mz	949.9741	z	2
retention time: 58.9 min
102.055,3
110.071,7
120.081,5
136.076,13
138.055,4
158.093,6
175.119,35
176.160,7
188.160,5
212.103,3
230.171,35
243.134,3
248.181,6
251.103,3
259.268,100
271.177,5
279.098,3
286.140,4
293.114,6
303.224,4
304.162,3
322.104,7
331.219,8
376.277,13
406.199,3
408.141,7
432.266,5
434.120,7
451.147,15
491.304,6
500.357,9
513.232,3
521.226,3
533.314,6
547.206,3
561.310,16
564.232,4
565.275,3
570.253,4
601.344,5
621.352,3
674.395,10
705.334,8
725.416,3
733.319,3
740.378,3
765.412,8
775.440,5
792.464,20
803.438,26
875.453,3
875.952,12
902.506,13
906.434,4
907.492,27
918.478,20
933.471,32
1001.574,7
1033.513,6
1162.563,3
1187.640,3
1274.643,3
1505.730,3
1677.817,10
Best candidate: [TMT6plex]-TTELEVVEGM[Oxidation]QFDR
Est. probability: 99%
Formula: C78[13C]4H132N19[15N]O29S | Calculated monoisotopic mass: 1897.9294 Da | Precursor mass error: +2.2 ppm | Bonds covered: 10 of 13 | Observed mass: 1897.934 Da | Cleavage: one end was not made by the enzyme | Order not fixed by the main ion series: E8-G9, Q11-D13
Assigned peaks:
102.055: imm. E
120.081: imm. F
158.093: y(1)-NH3
175.119: y(1)
230.171: tag ion
286.140: int. VEG
303.224: a(1)
331.219: b(1)
432.266: b(2)
533.314: a(3)
561.310: b(3)
565.275: y(4)
674.395: b(4)
705.334: y(6)-CH4SO
775.440: a(5)
803.438: b(5)
902.506: b(6)
1001.574: b(7)
1187.640: b(9)
1274.643: y(11)-CH4SO

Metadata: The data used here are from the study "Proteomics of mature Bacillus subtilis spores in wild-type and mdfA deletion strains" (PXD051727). The sample analysed here came from Bacillus subtilis PY79. Conditions of this sample: strain: PY79; material: mature spores; extract: high pH reversed-phase peptide fraction; fraction: 1. Proteins were digested with trypsin. For these measurements the instrument was Orbitrap Fusion.